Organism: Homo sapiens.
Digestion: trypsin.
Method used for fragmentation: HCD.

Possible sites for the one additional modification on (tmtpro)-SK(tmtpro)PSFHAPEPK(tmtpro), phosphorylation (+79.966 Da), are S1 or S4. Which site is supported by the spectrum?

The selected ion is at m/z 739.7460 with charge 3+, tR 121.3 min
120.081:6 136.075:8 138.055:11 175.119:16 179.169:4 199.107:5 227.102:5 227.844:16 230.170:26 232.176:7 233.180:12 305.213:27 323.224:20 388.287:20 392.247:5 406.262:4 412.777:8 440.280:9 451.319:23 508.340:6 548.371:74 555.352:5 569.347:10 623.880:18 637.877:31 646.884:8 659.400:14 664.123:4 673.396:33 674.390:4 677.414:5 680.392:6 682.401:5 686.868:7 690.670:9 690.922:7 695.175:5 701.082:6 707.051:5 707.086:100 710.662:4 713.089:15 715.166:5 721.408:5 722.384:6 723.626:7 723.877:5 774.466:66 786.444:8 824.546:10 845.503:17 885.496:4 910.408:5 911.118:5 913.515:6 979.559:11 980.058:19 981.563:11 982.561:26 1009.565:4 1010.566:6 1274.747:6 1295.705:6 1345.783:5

The modified residue is S4: (tmtpro)-SK(tmtpro)PS(ph)FHAPEPK(tmtpro). When tested against b1 at 392.247, b2(2+) at 412.777 and b2 at 824.546, the placement at S4 holds and the placement at S1 does not.

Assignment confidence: confident, 99%
Ions assigned:
- y1, 451.32
- y2, 548.37
- y3, 677.41
- y4, 774.47
- y5, 845.50
- y6, 982.56
- b1, 392.25
- b2, 824.55
- b2(2+), 412.78
- b6(2+), 686.87
- b7(2+), 722.38
- y3-H2O, 659.40
- y9-H3PO4, 1295.71
- b5-H3PO4(2+), 569.35
- b6-H3PO4, 1274.75
- b6-H3PO4(2+), 637.88
- b7-H3PO4, 1345.78
- b7-H3PO4(2+), 673.40
- b9-H3PO4(2+), 786.44
- parent-H3PO4(3+), 707.09
- int(PE-CO), 199.11
- int(PE), 227.10
- F immonium, 120.08
- tag ion, 305.21